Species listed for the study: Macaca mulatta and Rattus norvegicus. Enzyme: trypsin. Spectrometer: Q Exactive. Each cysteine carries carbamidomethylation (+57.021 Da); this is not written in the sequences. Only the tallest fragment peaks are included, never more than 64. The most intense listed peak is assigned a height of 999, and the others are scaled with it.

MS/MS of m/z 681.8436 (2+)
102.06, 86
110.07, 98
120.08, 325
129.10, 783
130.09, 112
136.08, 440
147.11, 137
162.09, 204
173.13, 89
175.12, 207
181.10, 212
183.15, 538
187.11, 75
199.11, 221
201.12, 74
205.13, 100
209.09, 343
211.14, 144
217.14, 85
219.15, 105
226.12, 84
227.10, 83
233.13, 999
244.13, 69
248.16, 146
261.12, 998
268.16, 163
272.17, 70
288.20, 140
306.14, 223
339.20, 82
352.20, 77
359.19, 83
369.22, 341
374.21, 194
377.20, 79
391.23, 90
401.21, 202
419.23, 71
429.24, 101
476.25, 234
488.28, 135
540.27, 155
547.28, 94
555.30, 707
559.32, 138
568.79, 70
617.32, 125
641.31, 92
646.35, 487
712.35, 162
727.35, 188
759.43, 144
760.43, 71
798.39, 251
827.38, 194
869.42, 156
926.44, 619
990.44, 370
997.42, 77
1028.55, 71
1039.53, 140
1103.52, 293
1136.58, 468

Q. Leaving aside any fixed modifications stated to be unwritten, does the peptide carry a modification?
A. No reportable modification.

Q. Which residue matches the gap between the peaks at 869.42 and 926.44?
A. Gap 57.02: glycine (G), residue mass 57.02.

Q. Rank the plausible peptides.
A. EPPLGAAGDWPPR (99%)

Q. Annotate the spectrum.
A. 555.30: y4, 926.44: y9, 1136.58: y11, 209.09: b2-H2O, 369.22: y3, 798.39: y7, 476.25: b5-H2O, 306.14: b3-H2O, 199.11: a2, 175.12: y1, 727.35: y6, 268.16: int PLG, 869.42: y8, 1039.53: y10, 617.32: y12 2+, 547.28: b6-H2O, 102.06: a1, 227.10: b2, 339.20: int PLGA, 352.20: y3-NH3, 419.23: b4-H2O, 272.17: y2, 568.79: y11 2+

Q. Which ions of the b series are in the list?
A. b2.